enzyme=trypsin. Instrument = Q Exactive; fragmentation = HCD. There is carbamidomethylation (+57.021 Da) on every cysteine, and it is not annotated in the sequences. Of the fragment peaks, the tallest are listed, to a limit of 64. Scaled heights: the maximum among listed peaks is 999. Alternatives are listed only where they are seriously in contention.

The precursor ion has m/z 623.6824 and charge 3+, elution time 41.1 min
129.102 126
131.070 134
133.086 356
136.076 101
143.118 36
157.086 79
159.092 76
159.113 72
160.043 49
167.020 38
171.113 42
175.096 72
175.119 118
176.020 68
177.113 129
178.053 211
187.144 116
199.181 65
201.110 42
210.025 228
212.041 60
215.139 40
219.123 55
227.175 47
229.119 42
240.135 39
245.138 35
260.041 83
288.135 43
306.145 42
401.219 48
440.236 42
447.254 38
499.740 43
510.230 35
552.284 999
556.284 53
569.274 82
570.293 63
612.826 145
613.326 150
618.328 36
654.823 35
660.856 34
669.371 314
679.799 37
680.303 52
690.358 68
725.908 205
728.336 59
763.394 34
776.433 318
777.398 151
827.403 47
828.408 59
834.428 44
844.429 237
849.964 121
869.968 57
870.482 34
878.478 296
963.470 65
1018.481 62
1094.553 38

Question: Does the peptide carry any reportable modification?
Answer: Negative.

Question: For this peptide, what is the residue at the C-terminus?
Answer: R = arginine.

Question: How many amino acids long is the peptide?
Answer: A total of 16 residues.

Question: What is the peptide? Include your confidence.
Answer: {"LGFTIILLTGRDEHQR": "99%"}

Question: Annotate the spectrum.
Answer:
175.119 → y1
440.236 → y3
569.274 → y4
499.740 → y8^2+
556.284 → y9^2+
612.826 → y10^2+
669.371 → y11^2+
725.908 → y12^2+
776.433 → y13^2+
849.964 → y14^2+
878.478 → y15^2+
171.113 → b2
660.856 → y11-17^2+
869.968 → y15-17^2+
401.219 → b4-18
143.118 → a2
288.135 → int GFT-18
306.145 → int GFT
613.326 → y10^2+ iso1

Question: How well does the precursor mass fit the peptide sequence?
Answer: Calculated m/z 623.6829 implies an error of -0.8 ppm.